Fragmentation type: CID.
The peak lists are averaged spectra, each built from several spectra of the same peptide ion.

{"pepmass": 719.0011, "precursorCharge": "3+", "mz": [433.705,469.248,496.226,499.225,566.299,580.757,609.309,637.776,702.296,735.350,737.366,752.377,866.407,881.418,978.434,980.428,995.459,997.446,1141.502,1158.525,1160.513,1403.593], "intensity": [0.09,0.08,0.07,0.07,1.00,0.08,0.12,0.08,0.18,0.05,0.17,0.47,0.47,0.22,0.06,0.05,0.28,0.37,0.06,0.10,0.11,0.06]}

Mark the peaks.
y4: 566.30
y5: 752.38
b7: 866.41
b8: 997.45
y7: 995.46
y6: 881.42
b11^2: 702.30
b6: 737.37
b5: 609.31
b9: 1160.51
y8: 1158.53
b7^2: 433.71
y3: 469.25
b9^2: 580.76
b10^2: 637.78
b4: 496.23
b8^2: 499.23
y8-17: 1141.50
b11: 1403.59
y7-17: 978.43
y5-17: 735.35

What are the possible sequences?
{"NLHMLQEMYNEWPFFR": "near certain, 99%"}

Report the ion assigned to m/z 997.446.
The peak at m/z 997.446 is the ion b8, which here means the first 8 residues (NLHMLQEM), charge 1+.

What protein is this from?
Phosphoenolpyruvate carboxylase 2 (PEP4, P51059), residues 804 to 819.